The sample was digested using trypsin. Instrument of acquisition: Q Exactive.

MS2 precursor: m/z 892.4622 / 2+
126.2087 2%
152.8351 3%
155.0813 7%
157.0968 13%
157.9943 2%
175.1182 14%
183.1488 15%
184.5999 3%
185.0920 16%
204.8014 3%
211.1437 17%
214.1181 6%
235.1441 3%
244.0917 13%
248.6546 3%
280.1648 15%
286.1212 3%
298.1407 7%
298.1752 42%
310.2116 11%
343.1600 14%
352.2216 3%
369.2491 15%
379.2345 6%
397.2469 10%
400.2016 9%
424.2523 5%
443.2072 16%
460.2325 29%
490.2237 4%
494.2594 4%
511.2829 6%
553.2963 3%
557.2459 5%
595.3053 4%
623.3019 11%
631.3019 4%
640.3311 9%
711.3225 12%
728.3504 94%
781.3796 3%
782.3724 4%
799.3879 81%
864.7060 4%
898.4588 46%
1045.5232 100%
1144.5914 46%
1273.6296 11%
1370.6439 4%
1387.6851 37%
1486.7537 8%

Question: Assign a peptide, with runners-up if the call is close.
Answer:
- SPLVNEVFVAPGNPGMR - 99%

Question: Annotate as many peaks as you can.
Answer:
m/z 175.1182: y(1)+ +R
m/z 460.2325: y(4)+ +PGM
m/z 631.3019: y(6)+ +GN
m/z 728.3504: y(7)+ +P
m/z 799.3879: y(8)+ +A
m/z 400.2016: y(8)++
m/z 898.4588: y(9)+ +V
m/z 1045.5232: y(10)+ +F
m/z 1144.5914: y(11)+ +V
m/z 1273.6296: y(12)+ +E
m/z 1387.6851: y(13)+ +N
m/z 1486.7537: y(14)+ +V
m/z 185.0920: b(2)+ +SP
m/z 298.1752: b(3)+ +L
m/z 397.2469: b(4)+ +V
m/z 511.2829: b(5)+ +N
m/z 640.3311: b(6)+ +E
m/z 443.2072: y(4)-NH3+
m/z 557.2459: y(5)-NH3+
m/z 711.3225: y(7)-NH3+
m/z 782.3724: y(8)-NH3+
m/z 1370.6439: y(13)-NH3+
m/z 280.1648: b(3)-H2O+
m/z 379.2345: b(4)-H2O+
m/z 494.2594: b(5)-NH3+
m/z 623.3019: b(6)-NH3+
m/z 157.0968: a(2)+
m/z 369.2491: a(4)+
m/z 155.0813: internal-PG
m/z 183.1488: internal-PL-CO
m/z 211.1437: internal-PL
m/z 214.1181: internal-VN
m/z 244.0917: internal-NE
m/z 286.1212: internal-PGM
m/z 310.2116: internal-PLV
m/z 343.1600: internal-VNE
m/z 424.2523: internal-PLVN
m/z 553.2963: internal-PLVNE

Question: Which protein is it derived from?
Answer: Phosphoribosylamine--glycine ligase (purD, A0A0B6ACH9), residues 22 to 38.